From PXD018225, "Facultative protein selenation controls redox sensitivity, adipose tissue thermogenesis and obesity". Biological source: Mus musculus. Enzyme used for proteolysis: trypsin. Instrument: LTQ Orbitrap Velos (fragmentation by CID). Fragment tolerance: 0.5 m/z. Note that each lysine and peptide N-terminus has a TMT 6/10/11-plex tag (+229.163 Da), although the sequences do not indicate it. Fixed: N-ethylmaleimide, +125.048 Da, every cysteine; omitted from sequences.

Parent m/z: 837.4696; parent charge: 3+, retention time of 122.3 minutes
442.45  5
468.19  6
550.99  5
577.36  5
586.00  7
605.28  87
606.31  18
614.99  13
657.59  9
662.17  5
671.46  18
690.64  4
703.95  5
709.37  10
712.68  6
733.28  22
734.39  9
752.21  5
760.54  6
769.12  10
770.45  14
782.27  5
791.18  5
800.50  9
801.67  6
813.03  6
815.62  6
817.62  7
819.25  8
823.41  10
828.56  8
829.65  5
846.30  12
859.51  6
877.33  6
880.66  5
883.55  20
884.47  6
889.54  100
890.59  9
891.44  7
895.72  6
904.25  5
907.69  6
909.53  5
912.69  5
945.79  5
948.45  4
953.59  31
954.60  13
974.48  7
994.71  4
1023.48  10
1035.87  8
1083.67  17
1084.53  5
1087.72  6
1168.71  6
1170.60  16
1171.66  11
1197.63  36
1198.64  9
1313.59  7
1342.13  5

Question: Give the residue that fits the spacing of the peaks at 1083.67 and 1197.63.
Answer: Spacing 113.96 -> asparagine (N), residue mass 114.04.

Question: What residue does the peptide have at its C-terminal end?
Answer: Arginine (R).

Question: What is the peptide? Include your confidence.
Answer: {"VSLLQIAENPELQLQPEGFR": "99%"}

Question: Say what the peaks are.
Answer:
y5: 605.28
y6: 733.28
y7: 846.30
y8: 974.48
y11: 1313.59
y11++: 657.59
b5: 770.45
b6: 883.55
b8: 1083.67
b9: 1197.63
b12++: 769.12
b14++: 889.54
b15++: 953.59
b19++: 1168.71
y5 iso1: 606.31
y6 iso1: 734.39
b6 iso1: 884.47
b8 iso1: 1084.53
b9 iso1: 1198.64

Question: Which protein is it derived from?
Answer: Kelch domain-containing protein 7A (Klhdc7a, A2APT9), residues 360 to 379.